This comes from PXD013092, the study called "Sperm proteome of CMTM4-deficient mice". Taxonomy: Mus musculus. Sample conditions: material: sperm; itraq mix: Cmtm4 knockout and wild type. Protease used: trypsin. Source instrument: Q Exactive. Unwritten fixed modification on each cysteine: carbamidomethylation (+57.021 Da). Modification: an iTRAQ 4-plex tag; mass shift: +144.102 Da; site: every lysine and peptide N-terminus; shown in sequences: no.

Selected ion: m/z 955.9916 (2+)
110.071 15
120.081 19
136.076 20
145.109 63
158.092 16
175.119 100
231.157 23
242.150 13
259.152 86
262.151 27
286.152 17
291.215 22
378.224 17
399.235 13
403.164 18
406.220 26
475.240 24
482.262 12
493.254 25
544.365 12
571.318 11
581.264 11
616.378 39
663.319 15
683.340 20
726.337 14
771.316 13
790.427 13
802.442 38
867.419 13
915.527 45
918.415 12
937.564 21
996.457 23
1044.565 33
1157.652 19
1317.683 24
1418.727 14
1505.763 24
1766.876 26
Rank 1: NFSTCLELGESLLQR
Match probability: 99%
Alternative assignments: nothing close
Modified residues: only the fixed ones | Calculated mass: 1909.9689 Da | Error: -0.2 ppm | Matched intensity: 73% | Taxon: Mus musculus | Precursor neutral mass: 1909.969 Da
Peak assignments: 120.081 [imm F], 145.109 [whole tag], 158.092 [y1-NH3], 175.119 [y1], 231.157 [a1], 242.150 [internal LQ], 259.152 [b1], 286.152 [y2-NH3], 378.224 [a2], 399.235 [y3-NH3], 403.164 [internal CLE], 406.220 [b2], 475.240 [b3-H2O], 493.254 [b3], 616.378 [y5], 802.442 [y7], 867.419 [b6], 915.527 [y8], 996.457 [b7], 1044.565 [y9], 1157.652 [y10], 1317.683 [y11], 1418.727 [y12], 1505.763 [y13]